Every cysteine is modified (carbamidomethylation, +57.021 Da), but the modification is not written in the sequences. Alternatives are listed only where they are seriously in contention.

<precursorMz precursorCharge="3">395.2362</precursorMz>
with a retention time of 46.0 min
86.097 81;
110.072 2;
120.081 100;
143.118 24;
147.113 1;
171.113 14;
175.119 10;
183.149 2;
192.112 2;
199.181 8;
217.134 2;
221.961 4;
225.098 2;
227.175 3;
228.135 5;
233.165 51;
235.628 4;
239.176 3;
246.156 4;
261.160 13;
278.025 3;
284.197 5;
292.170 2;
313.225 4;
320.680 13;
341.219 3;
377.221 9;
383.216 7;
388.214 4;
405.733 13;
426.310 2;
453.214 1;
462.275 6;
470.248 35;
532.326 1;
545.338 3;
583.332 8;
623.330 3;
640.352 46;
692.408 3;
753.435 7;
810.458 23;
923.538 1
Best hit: FLLGLGISHAR, very high, 99%
Modifications: none
Chemical formula: C55H90N16O13
Calculated monoisotopic mass: 1182.6873 Da
Matched intensity: 94%
Cleavages seen: 9 of 10
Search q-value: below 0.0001
Source protein: Luciferase-like domain-containing protein (FRAAL3709, Q0RJG0)
Residues: 83-93
Organism: Frankia alni
Stretches of unproven order: F1-L2
Annotation: 86.097 [imm(L/I)], 110.072 [imm(H)], 120.081 [imm(F)], 143.118 [int(LG-CO)], 171.113 [int(LG)], 175.119 [y1+], 192.112 [y3++], 199.181 [int(LL-CO)], 225.098 [int(SH)], 227.175 [int(LL)], 228.135 [int(GLG)], 233.165 [a2+], 235.628 [y4++], 246.156 [y2+], 261.160 [b2+], 284.197 [int(LLG)], 292.170 [y5++], 320.680 [y6++], 341.219 [int(LGLG)], 377.221 [y7++], 383.216 [y3+], 405.733 [y8++], 462.275 [y9++], 470.248 [y4+], 583.332 [y5+], 623.330 [y6-NH3+], 640.352 [y6+], 753.435 [y7+], 810.458 [y8+], 923.538 [y9+]

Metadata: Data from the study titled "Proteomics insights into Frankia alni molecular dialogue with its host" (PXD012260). Sample species: Frankia alni ACN14a. Sample conditions: strain: ACN14a. The digest was prepared with trypsin. What were the spectra measured on? Q Exactive.